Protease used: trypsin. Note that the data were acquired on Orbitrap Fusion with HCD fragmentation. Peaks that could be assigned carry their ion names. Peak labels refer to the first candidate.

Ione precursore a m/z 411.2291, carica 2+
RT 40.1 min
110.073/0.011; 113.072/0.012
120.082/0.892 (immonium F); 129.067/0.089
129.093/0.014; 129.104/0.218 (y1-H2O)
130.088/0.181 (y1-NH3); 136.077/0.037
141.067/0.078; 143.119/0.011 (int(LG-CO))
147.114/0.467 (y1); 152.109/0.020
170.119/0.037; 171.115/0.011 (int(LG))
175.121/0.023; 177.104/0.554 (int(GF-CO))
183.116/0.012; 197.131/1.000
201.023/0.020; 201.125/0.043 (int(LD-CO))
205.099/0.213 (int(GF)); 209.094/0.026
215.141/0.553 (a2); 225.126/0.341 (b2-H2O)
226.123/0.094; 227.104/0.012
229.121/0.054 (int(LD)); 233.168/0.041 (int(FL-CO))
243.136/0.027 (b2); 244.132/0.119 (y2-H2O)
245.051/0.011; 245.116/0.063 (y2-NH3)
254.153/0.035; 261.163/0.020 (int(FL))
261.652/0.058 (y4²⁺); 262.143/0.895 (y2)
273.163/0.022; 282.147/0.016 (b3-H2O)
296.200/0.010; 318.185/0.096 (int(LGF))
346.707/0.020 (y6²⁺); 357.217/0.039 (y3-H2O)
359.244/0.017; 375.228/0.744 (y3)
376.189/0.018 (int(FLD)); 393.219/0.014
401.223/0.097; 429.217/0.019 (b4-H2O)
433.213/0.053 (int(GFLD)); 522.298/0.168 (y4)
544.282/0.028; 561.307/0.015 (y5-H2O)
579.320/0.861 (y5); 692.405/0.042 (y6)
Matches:
1. ELGFLDK (99%)
Modified residues: none
Matched intensity: 80%
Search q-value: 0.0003
Measured neutral mass: 820.444 Da
Order not fixed by the main ion series: none